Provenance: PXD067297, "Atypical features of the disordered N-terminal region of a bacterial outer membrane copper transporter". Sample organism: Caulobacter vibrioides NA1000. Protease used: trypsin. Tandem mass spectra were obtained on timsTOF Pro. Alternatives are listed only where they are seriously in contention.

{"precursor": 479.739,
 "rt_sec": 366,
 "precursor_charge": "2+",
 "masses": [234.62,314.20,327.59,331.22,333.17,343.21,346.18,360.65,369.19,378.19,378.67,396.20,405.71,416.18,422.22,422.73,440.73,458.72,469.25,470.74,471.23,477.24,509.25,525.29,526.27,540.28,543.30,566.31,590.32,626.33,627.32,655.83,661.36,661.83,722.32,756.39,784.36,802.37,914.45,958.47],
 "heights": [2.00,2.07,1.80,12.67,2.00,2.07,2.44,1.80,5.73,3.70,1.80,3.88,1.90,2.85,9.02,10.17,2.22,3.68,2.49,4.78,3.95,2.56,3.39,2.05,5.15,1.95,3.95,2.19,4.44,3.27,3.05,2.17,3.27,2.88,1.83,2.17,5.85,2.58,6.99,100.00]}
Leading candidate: DAQTPDRR 0.98
Molecular formula: C37H63N15O15; Calculated mass: 957.4628 Da; Bonds covered: 4 of 7; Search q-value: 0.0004; Source protein: DUF2491 domain-containing protein (CCNA_02449, A0A0H3C9T3); Organism: Caulobacter vibrioides; Precursor neutral mass: 957.463 Da; Residues the ladder does not order: A2-T4, P5-D6
What each peak is: 314.20 y2-NH3 | 331.22 y2 | 369.19 PDR internal | 378.19 y6-NH3 2+ | 416.18 b4 | 422.22 y7 2+ | 470.74 p-H2O 2+ | 471.23 p-NH3 2+ | 525.29 y4-H2O | 526.27 y4-NH3 | 543.30 y4 | 626.33 y5-H2O | 627.32 y5-NH3 | 784.36 b7 | 958.47 p